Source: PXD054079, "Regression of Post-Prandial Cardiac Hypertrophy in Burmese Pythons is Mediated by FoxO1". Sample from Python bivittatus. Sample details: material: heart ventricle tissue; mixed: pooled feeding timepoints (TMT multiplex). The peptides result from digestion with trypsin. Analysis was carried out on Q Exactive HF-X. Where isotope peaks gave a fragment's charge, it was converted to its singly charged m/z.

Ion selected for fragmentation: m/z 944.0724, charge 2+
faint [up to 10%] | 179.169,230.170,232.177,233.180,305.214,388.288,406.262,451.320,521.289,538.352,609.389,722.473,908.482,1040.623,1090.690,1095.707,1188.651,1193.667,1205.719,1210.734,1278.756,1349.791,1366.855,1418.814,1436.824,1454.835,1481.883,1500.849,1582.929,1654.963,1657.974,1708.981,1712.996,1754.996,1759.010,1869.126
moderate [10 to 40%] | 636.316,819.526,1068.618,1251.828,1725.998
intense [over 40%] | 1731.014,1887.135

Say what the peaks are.
305.214 whole tag
406.262 b1
451.320 y1
521.289 b2
538.352 y2
609.389 y3
636.316 b3
722.473 y4
819.526 y5
1040.623 a4
1068.618 b4
1251.828 y6
1278.756 b6
1349.791 b7
1366.855 y7
1418.814 b8-H2O
1436.824 b8
1481.883 y8
1887.135 parent

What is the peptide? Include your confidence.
{"[TMTpro]-TDDK[TMTpro]PLASK[TMTpro]": "confident, 99%"}

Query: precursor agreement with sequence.
Compared with the calculated m/z (944.0720), the error amounts to +0.4 ppm.

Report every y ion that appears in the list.
y1, y2, y3, y4, y5, y6, y7 and y8.

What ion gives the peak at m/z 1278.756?
The annotation at m/z 1278.756 is b6, which stands for the first 6 residues (TDDKPL), charge 1+.